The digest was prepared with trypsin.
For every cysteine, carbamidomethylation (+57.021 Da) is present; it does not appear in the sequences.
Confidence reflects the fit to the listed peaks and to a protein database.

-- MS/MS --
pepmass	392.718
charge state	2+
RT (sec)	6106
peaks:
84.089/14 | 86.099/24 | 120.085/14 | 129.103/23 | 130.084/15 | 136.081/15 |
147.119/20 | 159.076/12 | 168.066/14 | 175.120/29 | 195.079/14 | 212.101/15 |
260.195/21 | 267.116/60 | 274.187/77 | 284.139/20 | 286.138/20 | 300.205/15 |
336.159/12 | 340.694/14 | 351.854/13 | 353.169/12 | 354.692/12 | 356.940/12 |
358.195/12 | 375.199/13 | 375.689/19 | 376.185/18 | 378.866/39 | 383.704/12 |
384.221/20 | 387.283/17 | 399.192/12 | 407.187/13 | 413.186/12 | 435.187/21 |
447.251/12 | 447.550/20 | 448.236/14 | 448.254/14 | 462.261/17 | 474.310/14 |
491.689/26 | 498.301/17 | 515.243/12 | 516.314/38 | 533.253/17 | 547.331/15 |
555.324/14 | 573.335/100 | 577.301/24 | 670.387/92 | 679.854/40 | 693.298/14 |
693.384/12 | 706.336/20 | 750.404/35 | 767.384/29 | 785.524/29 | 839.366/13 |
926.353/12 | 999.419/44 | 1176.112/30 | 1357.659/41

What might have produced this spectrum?
NPGELVR, probability 0.98

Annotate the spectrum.
175.12 → y1
195.08 → b2-NH3
212.10 → b2
274.19 → y2
498.30 → y4-H2O
516.31 → y4
555.32 → y5-H2O
573.34 → y5
670.39 → y6